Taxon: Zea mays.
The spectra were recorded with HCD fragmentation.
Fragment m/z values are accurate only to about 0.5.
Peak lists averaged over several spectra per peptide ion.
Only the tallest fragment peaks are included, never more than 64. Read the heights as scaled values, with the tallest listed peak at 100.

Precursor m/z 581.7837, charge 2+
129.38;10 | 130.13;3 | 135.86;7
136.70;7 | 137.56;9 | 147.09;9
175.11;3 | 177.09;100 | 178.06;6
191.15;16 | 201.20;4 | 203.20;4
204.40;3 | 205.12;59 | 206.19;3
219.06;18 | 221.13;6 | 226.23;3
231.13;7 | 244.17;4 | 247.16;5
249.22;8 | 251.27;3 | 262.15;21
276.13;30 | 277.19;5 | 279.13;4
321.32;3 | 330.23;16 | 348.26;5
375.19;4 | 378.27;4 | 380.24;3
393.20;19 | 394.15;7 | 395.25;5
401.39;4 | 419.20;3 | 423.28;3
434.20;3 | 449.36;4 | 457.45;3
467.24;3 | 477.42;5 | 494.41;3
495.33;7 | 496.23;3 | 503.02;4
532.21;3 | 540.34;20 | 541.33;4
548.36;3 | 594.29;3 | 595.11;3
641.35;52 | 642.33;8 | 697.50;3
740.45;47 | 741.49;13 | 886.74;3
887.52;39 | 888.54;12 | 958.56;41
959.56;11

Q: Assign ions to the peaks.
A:
* 147.09 = y1
* 262.15 = y2
* 393.20 = y3
* 540.34 = y4
* 641.35 = y5
* 740.45 = y6
* 887.52 = y7
* 958.56 = y8
* 205.12 = b2
* 276.13 = b3
* 423.28 = b4
* 244.17 = y2-H2O
* 375.19 = y3-H2O
* 177.09 = a2
* 541.33 = y4 M+1
* 642.33 = y5 M+1
* 741.49 = y6 M+1
* 888.54 = y7 M+1
* 959.56 = y8 M+1

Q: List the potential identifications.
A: GFAFVTFMDK
Confidence: confident

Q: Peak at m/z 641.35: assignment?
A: Peak at m/z 641.35, assigned y5: the last 5 residues (TFMDK), charge 1+.

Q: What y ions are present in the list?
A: y1, y2, y3, y4, y5, y6, y7 and y8.

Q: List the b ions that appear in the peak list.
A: b2, b3 and b4.